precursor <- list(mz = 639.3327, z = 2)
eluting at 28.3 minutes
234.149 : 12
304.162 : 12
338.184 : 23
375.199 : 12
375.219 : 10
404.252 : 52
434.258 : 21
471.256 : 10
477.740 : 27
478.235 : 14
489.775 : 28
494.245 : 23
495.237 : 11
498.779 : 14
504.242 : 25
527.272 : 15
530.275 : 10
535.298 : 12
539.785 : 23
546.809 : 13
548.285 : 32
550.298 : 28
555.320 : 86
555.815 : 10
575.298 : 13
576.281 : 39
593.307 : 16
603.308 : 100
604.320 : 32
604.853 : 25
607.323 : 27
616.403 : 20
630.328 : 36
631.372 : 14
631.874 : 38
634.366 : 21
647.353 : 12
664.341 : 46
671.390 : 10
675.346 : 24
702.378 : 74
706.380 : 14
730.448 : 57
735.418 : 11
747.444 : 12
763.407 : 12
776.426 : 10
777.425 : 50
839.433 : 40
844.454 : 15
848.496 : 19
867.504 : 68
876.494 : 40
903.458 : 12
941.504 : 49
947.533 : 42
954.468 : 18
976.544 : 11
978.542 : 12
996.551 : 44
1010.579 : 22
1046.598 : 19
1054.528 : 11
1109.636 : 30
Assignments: y3 at 375.199, y8++ at 477.740, y4 at 504.242, y9++ at 527.272, a5 at 548.285, y10-NH3++ at 575.298, b5 at 576.281, y5 at 603.308, parent-H2O++ at 630.328, a6 at 647.353, b6 at 675.346, y6 at 702.378, y7 at 839.433, b8 at 903.458, y8 at 954.468
Peptide call: [Gln->pyro-Glu]-QIVDHVVEEAR
Assignment confidence: firm, 99%
Close rivals: none found
PTMs: cyclisation to pyroglutamate on the N-terminus
Calculated monoisotopic mass: 1276.6412 Da
Intensity explained: 28%
Bond coverage: 7 of 10

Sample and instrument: Species sampled: Adineta vaga. Experimental condition: material: whole animal soluble protein extract. Cleavage enzyme: trypsin. Recorded on timsTOF Pro.